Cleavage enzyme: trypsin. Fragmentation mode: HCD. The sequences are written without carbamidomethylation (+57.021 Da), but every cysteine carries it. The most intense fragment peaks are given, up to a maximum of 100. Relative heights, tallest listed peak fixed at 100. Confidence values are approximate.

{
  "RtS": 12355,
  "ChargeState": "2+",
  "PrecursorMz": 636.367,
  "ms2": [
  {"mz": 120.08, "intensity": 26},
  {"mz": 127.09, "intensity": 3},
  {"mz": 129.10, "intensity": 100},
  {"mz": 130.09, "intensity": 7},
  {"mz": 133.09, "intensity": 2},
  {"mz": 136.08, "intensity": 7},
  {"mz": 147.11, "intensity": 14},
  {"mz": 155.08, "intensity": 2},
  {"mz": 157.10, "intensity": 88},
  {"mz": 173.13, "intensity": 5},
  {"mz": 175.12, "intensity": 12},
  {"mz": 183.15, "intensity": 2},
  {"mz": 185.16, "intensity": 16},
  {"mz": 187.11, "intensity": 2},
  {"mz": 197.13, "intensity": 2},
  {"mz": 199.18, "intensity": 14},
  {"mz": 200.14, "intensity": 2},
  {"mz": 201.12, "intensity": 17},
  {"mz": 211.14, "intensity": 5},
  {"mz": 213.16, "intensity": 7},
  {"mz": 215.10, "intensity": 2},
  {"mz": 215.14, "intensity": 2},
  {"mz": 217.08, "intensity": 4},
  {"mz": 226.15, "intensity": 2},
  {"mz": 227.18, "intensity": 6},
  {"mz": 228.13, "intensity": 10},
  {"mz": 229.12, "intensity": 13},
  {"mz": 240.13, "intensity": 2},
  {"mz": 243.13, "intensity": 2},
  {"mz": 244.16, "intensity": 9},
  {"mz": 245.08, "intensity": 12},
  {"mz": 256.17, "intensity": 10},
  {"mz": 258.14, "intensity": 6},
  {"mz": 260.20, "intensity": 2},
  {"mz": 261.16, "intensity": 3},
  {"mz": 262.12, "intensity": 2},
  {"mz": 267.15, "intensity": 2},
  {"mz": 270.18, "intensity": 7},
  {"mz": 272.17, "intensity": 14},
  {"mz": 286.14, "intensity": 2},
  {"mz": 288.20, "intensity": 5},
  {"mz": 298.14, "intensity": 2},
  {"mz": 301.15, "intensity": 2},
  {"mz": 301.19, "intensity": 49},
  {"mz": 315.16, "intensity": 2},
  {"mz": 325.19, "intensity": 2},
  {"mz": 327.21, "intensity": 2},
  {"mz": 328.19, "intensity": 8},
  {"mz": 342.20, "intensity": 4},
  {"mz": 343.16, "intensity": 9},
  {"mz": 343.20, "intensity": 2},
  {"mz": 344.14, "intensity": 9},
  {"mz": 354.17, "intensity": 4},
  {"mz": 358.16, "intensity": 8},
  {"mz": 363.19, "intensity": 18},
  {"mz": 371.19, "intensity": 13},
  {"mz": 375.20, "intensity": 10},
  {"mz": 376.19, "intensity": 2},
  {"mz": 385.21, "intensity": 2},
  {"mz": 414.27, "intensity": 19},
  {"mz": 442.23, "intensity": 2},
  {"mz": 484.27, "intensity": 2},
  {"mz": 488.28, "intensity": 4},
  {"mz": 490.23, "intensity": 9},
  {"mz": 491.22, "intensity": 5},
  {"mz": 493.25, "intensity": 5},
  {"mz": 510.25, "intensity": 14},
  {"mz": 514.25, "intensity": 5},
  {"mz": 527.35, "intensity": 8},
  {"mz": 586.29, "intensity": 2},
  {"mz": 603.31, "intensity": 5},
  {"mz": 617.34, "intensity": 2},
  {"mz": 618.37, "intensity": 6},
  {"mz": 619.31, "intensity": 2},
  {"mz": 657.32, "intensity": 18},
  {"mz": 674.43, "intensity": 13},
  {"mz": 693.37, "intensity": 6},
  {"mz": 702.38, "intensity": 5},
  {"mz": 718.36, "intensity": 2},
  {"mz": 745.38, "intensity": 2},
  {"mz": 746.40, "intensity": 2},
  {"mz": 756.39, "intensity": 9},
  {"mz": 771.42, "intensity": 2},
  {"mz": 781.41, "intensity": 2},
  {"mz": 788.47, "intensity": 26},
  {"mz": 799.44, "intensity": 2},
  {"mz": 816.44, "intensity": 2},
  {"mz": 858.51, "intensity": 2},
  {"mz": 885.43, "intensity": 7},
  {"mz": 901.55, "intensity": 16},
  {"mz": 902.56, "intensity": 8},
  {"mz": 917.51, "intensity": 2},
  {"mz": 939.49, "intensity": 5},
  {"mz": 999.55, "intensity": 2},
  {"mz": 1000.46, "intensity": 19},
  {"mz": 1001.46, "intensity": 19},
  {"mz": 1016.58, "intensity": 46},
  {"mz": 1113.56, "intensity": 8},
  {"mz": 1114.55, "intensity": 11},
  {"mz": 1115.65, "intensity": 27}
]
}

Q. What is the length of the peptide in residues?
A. The peptide has 11 residues.

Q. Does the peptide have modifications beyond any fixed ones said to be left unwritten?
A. Yes, as follows: carbamylation on the N-terminus.

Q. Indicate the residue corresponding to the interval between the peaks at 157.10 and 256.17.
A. The spacing comes out at 99.07. That corresponds to valine (V), residue mass 99.07.

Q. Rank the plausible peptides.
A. [+43.0058]-IVDLNFLIGPK (99%)

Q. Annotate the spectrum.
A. imm. F at 120.08 | int GP-CO at 127.09 | a1 at 129.10 | y1-NH3 at 130.09 | y1 at 147.11 | int GP at 155.08 | b1 at 157.10 | int VD-CO at 187.11 | int LI-CO at 199.18 | int LN-CO at 200.14 | int DL-CO at 201.12 | int VD at 215.10 | y2-H2O at 226.15 | int LI at 227.18 | int LN at 228.13 | int DL at 229.12 | y2 at 244.16 | b2 at 256.17 | int FL at 261.16 | int NF at 262.12 | y3 at 301.19 | int VDL at 328.19 | int DLN at 343.16 | a3 at 343.20 | b3 at 371.19 | int LNF at 375.20 | y4 at 414.27 | int VDLN at 442.23 | b4 at 484.27 | int LNFL at 488.28 | int DLNF at 490.23 | y5 at 527.35 | y6 at 674.43 | b6 at 745.38 | y7 at 788.47 | y8 at 901.55 | y9-NH3 at 999.55 | y9 at 1016.58 | y10 at 1115.65

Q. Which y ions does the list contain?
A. y1, y2, y3, y4, y5, y6, y7, y8, y9 and y10.

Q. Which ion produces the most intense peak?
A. m/z 129.10 is identified as a1, representing the first residue (I), charge 1+, minus CO.

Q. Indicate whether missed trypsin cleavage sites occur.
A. Zero.